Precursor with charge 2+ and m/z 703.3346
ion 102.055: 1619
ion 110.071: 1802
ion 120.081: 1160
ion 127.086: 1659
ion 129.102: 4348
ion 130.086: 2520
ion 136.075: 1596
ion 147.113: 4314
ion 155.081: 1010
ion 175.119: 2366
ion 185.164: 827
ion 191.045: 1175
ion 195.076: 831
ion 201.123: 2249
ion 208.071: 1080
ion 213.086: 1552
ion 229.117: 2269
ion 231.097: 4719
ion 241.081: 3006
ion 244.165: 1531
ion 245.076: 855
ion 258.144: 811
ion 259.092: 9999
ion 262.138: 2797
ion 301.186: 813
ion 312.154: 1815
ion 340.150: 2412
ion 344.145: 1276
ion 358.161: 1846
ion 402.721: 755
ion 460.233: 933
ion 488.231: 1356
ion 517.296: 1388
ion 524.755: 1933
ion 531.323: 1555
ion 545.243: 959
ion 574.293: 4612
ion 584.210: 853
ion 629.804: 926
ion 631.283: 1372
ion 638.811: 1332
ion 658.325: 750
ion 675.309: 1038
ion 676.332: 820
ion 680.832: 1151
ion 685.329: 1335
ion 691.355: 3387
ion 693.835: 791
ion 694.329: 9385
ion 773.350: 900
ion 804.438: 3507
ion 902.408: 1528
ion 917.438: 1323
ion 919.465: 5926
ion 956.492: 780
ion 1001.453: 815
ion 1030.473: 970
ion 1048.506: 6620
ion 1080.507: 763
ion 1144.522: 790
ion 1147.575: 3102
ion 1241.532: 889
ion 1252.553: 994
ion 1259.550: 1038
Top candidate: EEVEDLC(+57.02)RLDK, 99%
Theoretical neutral mass: 1404.6555 Da; Precursor mass error: -0.6 ppm; Share of listed intensity explained: 70%; Bonds covered: 9 of 10; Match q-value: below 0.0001; Protein: Delta-1-pyrroline-5-carboxylate synthase (Aldh18a1, Q9Z110); Measured neutral mass: 1404.655 Da
Fragment ions: 259.09 [b2] | 694.33 [precursor-H2O++] | 1048.51 [y8] | 919.47 [y7] | 231.10 [a2] | 574.29 [y9++] | 129.10 [y1-H2O] | 147.11 [y1] | 804.44 [y6] | 691.36 [y5] | 1147.58 [y9] | 241.08 [b2-H2O] | 262.14 [y2] | 130.09 [y1-NH3] | 340.15 [b3-H2O] | 229.12 [int(EV)] | 201.12 [int(EV-CO)] | 524.76 [y8++] | 358.16 [b3] | 102.06 [a1] | 531.32 [y4] | 638.81 [y10++] | 344.15 [int(VED)] | 1259.55 [b10] | 460.23 [y7++] | 629.80 [y10-H2O++] | 1241.53 [b10-H2O] | 245.08 [int(ED)] | 584.21 [b5-H2O] | 1144.52 [b9] | 402.72 [y6++]

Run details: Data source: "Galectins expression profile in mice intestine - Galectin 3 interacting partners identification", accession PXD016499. Species: Mus musculus. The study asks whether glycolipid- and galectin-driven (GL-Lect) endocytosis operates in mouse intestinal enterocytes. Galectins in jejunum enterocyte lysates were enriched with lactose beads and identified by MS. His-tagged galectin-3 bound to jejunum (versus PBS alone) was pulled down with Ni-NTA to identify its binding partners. Sample details: strain: C57BL/6; material: jejunum enterocytes. Proteins were cut into peptides with trypsin. Spectra were acquired by HCD fragmentation.